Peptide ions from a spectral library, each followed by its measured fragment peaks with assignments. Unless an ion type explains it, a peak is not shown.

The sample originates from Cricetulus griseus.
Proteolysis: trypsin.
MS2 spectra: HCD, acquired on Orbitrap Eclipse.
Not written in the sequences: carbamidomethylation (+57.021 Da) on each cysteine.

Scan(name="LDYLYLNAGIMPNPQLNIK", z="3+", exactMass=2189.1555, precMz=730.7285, ions=[
    (184.108, 6, "int. PN-CO"),
    (186.087, 4, "int. NA"),
    (201.124, 20, "a2"),
    (212.103, 24, "int. PN"),
    (226.119, 4, "int. PQ"),
    (228.135, 8, "int. LN"),
    (229.119, 20, "b2"),
    (242.150, 4, "int. QL"),
    (243.109, 5, "int. NAG"),
    (249.160, 6, "int. YL-CO"),
    (277.155, 7, "int. YL"),
    (339.203, 4, "int. PQL"),
    (356.194, 7, "int. QLN"),
    (356.722, 9, "y6++"),
    (374.241, 8, "y3"),
    (392.183, 20, "b3"),
    (453.246, 7, "int. NPQL"),
    (462.270, 34, "y8++"),
    (487.325, 6, "y4"),
    (505.266, 7, "b4"),
    (527.791, 14, "y9++"),
    (555.245, 6, "int. DYLY"),
    (566.333, 7, "int. PQLNI"),
    (664.341, 5, "int. PNPQLN"),
    (668.329, 9, "b5"),
    (712.437, 61, "y6"),
    (781.414, 7, "b6"),
    (826.480, 10, "y7"),
    (906.510, 4, "y8-NH3"),
    (923.532, 100, "y8"),
    (966.490, 5, "b8"),
    (1006.491, 14, "b9-NH3"),
    (1023.518, 15, "b9"),
    (1054.574, 19, "y9"),
    (1119.570, 5, "b10-NH3"),
    (1136.602, 5, "b10"),
    (1224.678, 5, "y11")
])
Confidence: 99%

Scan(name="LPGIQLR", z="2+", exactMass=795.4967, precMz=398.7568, ions=[
    (86.097, 27, "L/I immonium"),
    (101.071, 1, "Q immonium"),
    (127.087, 3, "int. PG-CO"),
    (143.118, 2, "int. GI-CO"),
    (155.082, 8, "int. PG"),
    (158.093, 1, "y1-NH3"),
    (171.113, 1, "int. GI"),
    (175.119, 7, "y1"),
    (183.150, 7, "a2"),
    (211.145, 3, "b2"),
    (240.171, 2, "a3"),
    (268.166, 4, "b3"),
    (271.177, 1, "y2-NH3"),
    (288.204, 3, "y2"),
    (299.172, 2, "int. GIQ"),
    (342.214, 100, "y6++"),
    (396.225, 2, "int. PGIQ"),
    (416.263, 11, "y3"),
    (529.347, 10, "y4"),
    (586.368, 64, "y5"),
    (666.395, 1, "y6-NH3"),
    (683.421, 28, "y6")
])
Confidence: 99%

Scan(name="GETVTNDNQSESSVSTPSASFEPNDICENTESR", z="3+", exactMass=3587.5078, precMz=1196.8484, ions=[
    (167.082, 9, "int. PS-H2O"),
    (175.119, 9, "y1"),
    (185.092, 4, "int. PS"),
    (207.114, 4, "int. SF-CO"),
    (212.103, 4, "int. PN"),
    (235.108, 5, "int. SF"),
    (238.119, 14, "int. PSA-H2O"),
    (256.130, 9, "int. PSA"),
    (262.151, 15, "y2"),
    (270.109, 8, "b3-H2O"),
    (288.119, 7, "b3"),
    (327.130, 10, "int. PND"),
    (343.162, 12, "int. NDI"),
    (357.177, 4, "int. TPSA"),
    (369.178, 7, "b4-H2O"),
    (391.195, 7, "y3"),
    (440.215, 4, "int. PNDI"),
    (490.231, 7, "int. PSASF"),
    (492.241, 5, "y4"),
    (606.286, 12, "y5"),
    (619.273, 24, "int. PSASFE"),
    (667.787, 35, "y11++"),
    (735.328, 15, "y6"),
    (895.358, 46, "y7"),
    (942.384, 4, "b9-NH3"),
    (959.411, 5, "b9"),
    (968.411, 5, "y17-NH3++"),
    (976.920, 16, "y17++"),
    (977.420, 29, "y17++ iso1"),
    (1008.443, 17, "y8"),
    (1028.421, 3, "b10-H2O"),
    (1123.469, 10, "y9"),
    (1158.464, 5, "b11-NH3"),
    (1237.514, 8, "y10"),
    (1316.559, 4, "y11-H2O"),
    (1317.543, 12, "y11-NH3"),
    (1334.565, 100, "y11"),
    (1430.612, 4, "b14-H2O"),
    (1431.597, 5, "b14-NH3"),
    (1445.595, 9, "y12-H2O"),
    (1463.608, 23, "y12"),
    (1601.668, 5, "y29++"),
    (1610.678, 10, "y13"),
    (1611.671, 11, "y13 iso1"),
    (1697.709, 13, "y14"),
    (1698.712, 16, "y14 iso1"),
    (1952.828, 7, "y17")
])
Confidence: 99%

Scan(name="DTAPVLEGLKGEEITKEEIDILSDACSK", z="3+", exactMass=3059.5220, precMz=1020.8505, ions=[
    (199.071, 32, "b2-H2O"),
    (270.109, 32, "b3-H2O"),
    (310.213, 41, "int. PVL"),
    (394.176, 19, "y3"),
    (465.213, 30, "y4"),
    (667.272, 43, "y6"),
    (780.356, 55, "y7"),
    (893.441, 32, "y8"),
    (925.145, 53, "y25+++"),
    (925.479, 100, "y25+++ iso1"),
    (970.499, 21, "b18++"),
    (1008.467, 58, "y9"),
    (1015.177, 20, "precursor-NH3+++"),
    (1018.993, 21, "y18++"),
    (1084.551, 17, "b20++"),
    (1121.551, 32, "y10"),
    (1168.090, 26, "y21++"),
    (1168.588, 44, "y21++ iso1"),
    (1232.611, 27, "y22++"),
    (1250.595, 26, "y11"),
    (1289.149, 20, "y23++"),
    (1289.652, 42, "b24-H2O++"),
    (1379.639, 30, "y12"),
    (1387.212, 35, "y25++"),
    (1387.713, 77, "y25++ iso1")
])
Confidence: 99%